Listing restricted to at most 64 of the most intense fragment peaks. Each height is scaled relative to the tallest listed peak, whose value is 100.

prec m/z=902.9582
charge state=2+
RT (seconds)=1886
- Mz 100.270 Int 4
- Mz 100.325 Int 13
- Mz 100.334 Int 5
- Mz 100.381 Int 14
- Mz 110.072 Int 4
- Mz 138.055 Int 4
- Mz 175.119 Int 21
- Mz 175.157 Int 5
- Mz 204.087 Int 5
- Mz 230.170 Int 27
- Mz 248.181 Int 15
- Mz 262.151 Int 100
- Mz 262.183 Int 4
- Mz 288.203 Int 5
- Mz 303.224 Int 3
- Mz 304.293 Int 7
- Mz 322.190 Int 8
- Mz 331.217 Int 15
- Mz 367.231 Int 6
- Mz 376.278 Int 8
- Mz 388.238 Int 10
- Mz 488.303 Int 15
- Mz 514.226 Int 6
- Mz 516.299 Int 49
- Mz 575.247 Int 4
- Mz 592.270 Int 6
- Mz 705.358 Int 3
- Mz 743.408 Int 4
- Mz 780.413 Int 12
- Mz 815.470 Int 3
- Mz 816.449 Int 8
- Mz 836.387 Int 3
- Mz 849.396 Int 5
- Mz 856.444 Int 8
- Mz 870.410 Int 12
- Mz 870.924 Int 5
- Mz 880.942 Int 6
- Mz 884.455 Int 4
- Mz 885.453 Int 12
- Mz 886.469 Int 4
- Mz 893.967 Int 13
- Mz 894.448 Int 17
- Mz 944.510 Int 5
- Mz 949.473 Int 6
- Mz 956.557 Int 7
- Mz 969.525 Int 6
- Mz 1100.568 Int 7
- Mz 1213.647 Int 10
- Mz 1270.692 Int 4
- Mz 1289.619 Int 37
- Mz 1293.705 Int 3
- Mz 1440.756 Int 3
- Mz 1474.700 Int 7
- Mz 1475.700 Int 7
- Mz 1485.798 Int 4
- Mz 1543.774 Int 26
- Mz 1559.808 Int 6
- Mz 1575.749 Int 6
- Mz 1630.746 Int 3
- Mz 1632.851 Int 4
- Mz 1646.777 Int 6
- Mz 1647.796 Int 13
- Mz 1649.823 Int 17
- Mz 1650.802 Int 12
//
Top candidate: [+229.1629]-TGQPGGELMLGGTDSR (confidence 0.99)
Mods: a TMT 6/10/11-plex tag on the N-terminus
Intensity explained: 59%
Bond coverage: 9 of 15
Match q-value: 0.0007
Organism: Rattus norvegicus
Precursor neutral mass: 1803.902 Da
Specificity: one end was not made by the enzyme
Residues the ladder does not order: P4-E7, G11-D14
Peak identities:
262.151	y2
516.299	b3
1289.619	y13
230.170	cleaved tag
1543.774	b14
175.119	y1
894.448	precursor-NH3^2
488.303	a3
331.217	b1
893.967	precursor-H2O^2
1213.647	b10
388.238	b2
856.444	b7
1100.568	b9
1475.700	y15 13C
1474.700	y15
969.525	b8
949.473	y9
592.270	y6
575.247	y6-NH3
303.224	a1
705.358	y7
836.387	y8

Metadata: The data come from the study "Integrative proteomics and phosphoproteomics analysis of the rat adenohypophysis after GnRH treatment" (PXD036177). Derived from Rattus norvegicus. Conditions of this sample: material: adenohypophysis; multiplexed conditions: negative control and GnRH (gonadorelin) treated. The protein sample was treated with trypsin for digestion. The spectra come from Q Exactive HF, and fragmentation was by HCD.